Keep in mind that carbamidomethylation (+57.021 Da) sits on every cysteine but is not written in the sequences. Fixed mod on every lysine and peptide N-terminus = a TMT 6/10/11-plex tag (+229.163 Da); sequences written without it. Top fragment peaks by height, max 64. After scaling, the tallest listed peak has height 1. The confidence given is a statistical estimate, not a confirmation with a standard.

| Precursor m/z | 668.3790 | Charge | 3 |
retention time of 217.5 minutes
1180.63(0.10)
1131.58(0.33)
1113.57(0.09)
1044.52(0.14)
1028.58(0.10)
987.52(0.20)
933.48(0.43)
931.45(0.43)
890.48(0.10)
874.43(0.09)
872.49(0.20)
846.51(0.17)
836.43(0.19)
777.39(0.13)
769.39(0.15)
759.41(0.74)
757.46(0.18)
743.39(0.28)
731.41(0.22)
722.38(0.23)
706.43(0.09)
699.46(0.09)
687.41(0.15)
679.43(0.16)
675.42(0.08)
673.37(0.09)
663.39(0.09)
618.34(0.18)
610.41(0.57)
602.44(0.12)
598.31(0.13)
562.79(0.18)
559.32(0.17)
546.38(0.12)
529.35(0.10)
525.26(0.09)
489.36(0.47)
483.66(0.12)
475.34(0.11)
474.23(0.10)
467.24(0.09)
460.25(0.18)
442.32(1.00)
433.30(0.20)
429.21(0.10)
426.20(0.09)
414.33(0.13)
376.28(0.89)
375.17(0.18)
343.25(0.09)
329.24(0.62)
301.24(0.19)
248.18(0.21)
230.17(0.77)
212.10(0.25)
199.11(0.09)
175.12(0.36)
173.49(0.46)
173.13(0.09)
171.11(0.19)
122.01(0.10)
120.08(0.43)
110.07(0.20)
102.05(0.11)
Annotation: 376.28: y1 +K, 489.36: y2 +L, 602.44: y3 +I, 846.51: y5 +DE, 743.39: b5, 874.43: b6 +M, 931.45: b7 +G, 102.05: imm. E, 230.17: tag ion
Putative IDs:
1) AQEANMGLLDEILK | 99%
Modifications: only the fixed ones; Elemental formula: C82[13C]8H153N19[15N]2O27S; Monoisotopic mass: 2002.1175 Da; Share of listed intensity explained: 23%; Bond coverage: 7 of 13; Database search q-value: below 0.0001; Stretches of unproven order: A1-N5, D10-E11

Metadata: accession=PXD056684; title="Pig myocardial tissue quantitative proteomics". Sample from Sus scrofa domesticus. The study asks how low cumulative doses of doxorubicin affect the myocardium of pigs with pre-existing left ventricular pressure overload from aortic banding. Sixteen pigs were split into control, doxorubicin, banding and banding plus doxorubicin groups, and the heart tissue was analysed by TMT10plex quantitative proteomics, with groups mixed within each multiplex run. Protease: trypsin. Mass spectrometer: Orbitrap Fusion. Fragmentation method: HCD.